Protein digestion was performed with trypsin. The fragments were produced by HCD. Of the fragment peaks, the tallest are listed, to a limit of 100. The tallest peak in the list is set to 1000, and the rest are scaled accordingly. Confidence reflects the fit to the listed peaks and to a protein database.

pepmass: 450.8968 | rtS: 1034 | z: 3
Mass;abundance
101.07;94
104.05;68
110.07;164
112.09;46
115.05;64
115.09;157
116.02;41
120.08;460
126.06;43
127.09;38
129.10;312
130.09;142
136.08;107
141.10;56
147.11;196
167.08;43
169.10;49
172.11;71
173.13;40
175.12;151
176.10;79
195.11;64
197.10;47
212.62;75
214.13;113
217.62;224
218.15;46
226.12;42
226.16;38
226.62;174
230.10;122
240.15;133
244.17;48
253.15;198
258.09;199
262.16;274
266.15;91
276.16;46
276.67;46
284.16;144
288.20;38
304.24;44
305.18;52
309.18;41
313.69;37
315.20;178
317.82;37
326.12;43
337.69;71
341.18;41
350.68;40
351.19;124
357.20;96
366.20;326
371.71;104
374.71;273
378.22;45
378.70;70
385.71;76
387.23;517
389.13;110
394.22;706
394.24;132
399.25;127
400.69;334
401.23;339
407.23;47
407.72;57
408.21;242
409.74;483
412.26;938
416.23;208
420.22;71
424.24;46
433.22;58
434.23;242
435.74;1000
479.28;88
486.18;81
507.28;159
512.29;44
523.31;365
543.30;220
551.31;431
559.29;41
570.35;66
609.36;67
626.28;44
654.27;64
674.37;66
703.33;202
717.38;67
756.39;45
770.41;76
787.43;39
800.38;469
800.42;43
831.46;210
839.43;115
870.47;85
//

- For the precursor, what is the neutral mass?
  Applying (m/z − 1.00728) × 3 yields 1349.669 Da.

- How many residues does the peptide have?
  12 residues long.

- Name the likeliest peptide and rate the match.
  GRHTVPC[Carbamidomethyl]MPPAK (confident, 99%)

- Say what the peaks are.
  104.05	immonium M
110.07	immonium H
112.09	immonium R-NH3
129.10	y1-H2O
130.09	y1-NH3
147.11	y1
176.10	b3^2
197.10	b2-NH3
214.13	b2
217.62	b4-H2O^2
218.15	y2
226.62	b4^2
266.15	PPA internal
276.16	b5^2
315.20	y3
351.19	b3
389.13	PC[Carbamidomethyl]M internal
394.24	y4-H2O
400.69	y7^2
412.26	y4
434.23	b4-H2O
486.18	PC[Carbamidomethyl]MP internal
523.31	a5
543.30	y5
551.31	b5
654.27	PC[Carbamidomethyl]MPPA internal
703.33	y6
800.38	y7

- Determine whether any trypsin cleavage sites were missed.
  1; cleavage was missed after R2.

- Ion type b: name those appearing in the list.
  b2, b3, b4 and b5.